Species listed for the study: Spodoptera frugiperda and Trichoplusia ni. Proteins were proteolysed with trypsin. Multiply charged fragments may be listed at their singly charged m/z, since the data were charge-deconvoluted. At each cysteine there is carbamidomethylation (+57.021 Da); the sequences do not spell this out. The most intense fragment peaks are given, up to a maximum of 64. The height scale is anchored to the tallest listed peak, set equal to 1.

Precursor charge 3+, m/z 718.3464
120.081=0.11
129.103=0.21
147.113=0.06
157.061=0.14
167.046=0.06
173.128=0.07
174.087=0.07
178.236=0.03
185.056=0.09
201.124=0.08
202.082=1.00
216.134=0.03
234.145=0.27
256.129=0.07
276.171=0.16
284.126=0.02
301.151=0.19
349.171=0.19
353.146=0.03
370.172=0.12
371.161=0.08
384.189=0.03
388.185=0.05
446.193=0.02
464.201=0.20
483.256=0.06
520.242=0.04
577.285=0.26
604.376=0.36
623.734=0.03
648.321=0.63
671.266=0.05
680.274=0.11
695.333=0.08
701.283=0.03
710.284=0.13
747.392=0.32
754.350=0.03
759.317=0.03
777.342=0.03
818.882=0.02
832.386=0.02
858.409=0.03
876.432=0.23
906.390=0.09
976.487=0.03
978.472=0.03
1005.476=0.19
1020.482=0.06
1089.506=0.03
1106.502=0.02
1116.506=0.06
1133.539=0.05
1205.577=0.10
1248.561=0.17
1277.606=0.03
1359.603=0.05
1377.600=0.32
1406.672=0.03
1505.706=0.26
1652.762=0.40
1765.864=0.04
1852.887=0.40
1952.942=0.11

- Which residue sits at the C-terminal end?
  K, lysine.

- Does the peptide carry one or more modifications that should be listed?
  No, there is none to report.

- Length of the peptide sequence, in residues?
  Its length is 19 residues.

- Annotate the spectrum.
  147.113 is y1 +K, 234.145 is y2 +S, 349.171 is y3 +D, 464.201 is y4 +D, 577.285 is y5 +L, 648.321 is y6 +A, 747.392 is y7 +V, 876.432 is y8 +E, 1005.476 is y9 +E, 1133.539 is y10 +Q, 1248.561 is y11 +D, 1377.600 is y12 +E, 1652.762 is y14 +FK, 1765.864 is y15 +I, 1852.887 is y16 +S, 976.487 is y17++ +V, 202.082 is b2 +SN, 301.151 is b3 +V, 388.185 is b4 +S, 1277.606 is b11, 1505.706 is b13 +EV, 129.103 is y1-H2O, 216.134 is y2-H2O, 446.193 is y4-H2O, 858.409 is y8-H2O, 1116.506 is y10-NH3, 1359.603 is y12-H2O, 185.056 is b2-NH3, 284.126 is b3-NH3, 370.172 is b4-H2O, 371.161 is b4-NH3, 483.256 is b5-H2O, 174.087 is a2, 173.128 is internal SI-CO, 201.124 is internal SI, 276.171 is internal FK, 520.242 is internal FKED, 120.081 is Imm-F

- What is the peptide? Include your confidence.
  SNVSIFKEDQEEVALDDSK 0.99

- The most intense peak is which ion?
  Peak m/z 202.082 -> b2: the first 2 residues (SN), charge 1+.

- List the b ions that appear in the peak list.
  b2, b3, b4, b11 and b13.

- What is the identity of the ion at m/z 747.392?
  The signal at m/z 747.392 corresponds to y7, namely the last 7 residues (VALDDSK), charge 1+.